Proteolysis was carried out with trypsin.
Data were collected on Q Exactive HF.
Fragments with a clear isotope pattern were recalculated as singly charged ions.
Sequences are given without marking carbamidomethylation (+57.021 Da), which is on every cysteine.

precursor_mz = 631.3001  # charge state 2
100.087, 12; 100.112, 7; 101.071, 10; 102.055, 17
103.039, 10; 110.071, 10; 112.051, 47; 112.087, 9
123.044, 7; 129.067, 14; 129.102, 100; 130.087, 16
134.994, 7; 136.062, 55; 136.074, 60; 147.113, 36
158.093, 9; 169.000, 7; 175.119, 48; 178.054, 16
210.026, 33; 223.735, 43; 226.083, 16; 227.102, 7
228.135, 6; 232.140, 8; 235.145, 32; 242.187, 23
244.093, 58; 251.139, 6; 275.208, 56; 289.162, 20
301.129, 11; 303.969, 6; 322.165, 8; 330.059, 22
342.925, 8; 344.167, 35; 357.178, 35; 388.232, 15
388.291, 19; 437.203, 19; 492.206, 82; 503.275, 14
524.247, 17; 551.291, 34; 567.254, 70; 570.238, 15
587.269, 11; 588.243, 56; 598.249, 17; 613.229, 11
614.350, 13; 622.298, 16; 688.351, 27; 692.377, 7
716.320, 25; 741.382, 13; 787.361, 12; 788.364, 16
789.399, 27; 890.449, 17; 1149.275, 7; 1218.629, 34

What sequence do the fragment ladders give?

The 2+ precursor at m/z 631.3001 corresponds to a neutral mass of 1260.586 Da.

Start at 19.018 (water plus a proton) and follow the y series from the C-terminus:
y1 175.119: +156.101 = R
y2 232.140: +57.021 = G
y3 289.162: +57.022 = G
y4 388.232: +99.070 = V
y5 551.291: +163.059 = Y
y6 688.351: +137.060 = H
y7 789.399: +101.048 = T
y8 890.449: +101.050 = T
Final y -> MH+: 371.14 = unidentified residues

Together the steps give [371.14 Da]TTHYVGGR, with each open stretch written as its mass.

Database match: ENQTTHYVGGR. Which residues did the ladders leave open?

ENQ weighs 371.144, for the gap of 371.14.
The whole peptide comes to 1260.585 Da, against 1260.586 measured.

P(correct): 0.99
Peak identities:
imm(Q): 101.071
a(1): 102.055
imm(H): 110.071
imm(R-NH3): 112.087
imm(Y): 136.074
y(1)-NH3: 158.093
y(1): 175.119
b(2)-H2O: 226.083
y(2): 232.140
b(2): 244.093
y(3): 289.162
y(4): 388.232
y(5): 551.291
parent-H2O++: 622.298
y(6): 688.351
y(7): 789.399
y(8): 890.449